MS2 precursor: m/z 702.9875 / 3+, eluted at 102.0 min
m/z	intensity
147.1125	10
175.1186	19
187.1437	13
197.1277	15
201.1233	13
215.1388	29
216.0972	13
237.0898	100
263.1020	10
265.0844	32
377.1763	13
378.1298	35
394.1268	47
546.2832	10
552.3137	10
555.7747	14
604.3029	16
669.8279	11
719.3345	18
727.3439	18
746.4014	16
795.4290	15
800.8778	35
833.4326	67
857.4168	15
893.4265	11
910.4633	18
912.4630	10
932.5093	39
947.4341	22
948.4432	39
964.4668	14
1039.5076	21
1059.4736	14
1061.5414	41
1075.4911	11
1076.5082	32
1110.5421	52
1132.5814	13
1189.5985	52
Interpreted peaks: 147.1125 [y(1)+ +K] | 552.3137 [y(4)+ +NYK] | 795.4290 [y(6)+ +KD] | 910.4633 [y(7)+ +D] | 1039.5076 [y(8)+ +E] | 1110.5421 [y(9)+ +A] | 555.7747 [y(9)++] | 669.8279 [y(11)++ +DI] | 727.3439 [y(12)++ +D] | 800.8778 [y(13)++ +F] | 857.4168 [y(14)++ +L] | 265.0844 [b(2)+ +C(+47.98)I] | 394.1268 [b(3)+ +E] | 893.4265 [y(7)-NH3+] | 237.0898 [a(2)+] | 263.1020 [internal FD] | 378.1298 [internal FDD]
Rank 1: C(+47.98)IELFDDIAEDKDNYKK, probability 85%
Mods: trioxidation on C1 | Calculated monoisotopic mass: 2105.9463 Da | Mass error: -2.7 ppm | Matched intensity: 46% | Cleavages seen: 11 of 16 | Organism: Mytilus edulis | Order not fixed by the main ion series: C1-I2, D7-I8, K12-D13, N14-K16

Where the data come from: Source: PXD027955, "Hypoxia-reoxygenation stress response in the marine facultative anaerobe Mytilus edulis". Sample from Mytilus edulis. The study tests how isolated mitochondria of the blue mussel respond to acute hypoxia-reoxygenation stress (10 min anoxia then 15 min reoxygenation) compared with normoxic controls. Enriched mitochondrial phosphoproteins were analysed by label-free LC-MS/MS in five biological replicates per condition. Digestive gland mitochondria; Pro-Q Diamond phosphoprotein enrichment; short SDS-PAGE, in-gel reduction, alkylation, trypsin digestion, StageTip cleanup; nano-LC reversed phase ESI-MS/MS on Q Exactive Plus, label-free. The digest was prepared with trypsin.